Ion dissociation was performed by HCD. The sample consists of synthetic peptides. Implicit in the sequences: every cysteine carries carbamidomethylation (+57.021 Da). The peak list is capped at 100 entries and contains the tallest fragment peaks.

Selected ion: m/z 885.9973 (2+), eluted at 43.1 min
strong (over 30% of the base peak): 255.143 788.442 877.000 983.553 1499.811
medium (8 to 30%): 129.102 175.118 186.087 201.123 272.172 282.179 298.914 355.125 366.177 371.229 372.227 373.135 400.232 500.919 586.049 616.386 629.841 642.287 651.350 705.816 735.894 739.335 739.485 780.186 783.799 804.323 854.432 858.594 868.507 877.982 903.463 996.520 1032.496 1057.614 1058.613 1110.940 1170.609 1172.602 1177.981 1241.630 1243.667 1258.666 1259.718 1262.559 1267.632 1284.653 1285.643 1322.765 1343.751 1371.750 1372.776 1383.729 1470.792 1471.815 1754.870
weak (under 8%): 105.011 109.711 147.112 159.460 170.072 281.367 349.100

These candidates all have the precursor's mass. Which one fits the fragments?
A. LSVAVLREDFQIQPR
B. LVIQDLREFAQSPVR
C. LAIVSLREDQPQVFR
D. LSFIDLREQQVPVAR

Answer: A

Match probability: 0.99
Fragment assignments: 175.118: y1, 201.123: b2, 255.143: y2-NH3, 272.172: y2, 282.179: b3-H2O, 371.229: b4, 400.232: y3, 629.841: b11^2, 651.350: y10^2, 739.485: b7, 788.442: y6, 877.000: p-H2O^2, 903.463: y7, 983.553: b9, 1032.496: y8, 1170.609: y9-H2O, 1241.630: b11-NH3, 1258.666: b11, 1284.653: y10-NH3, 1371.750: b12, 1383.729: y11-NH3, 1471.815: y12, 1499.811: b13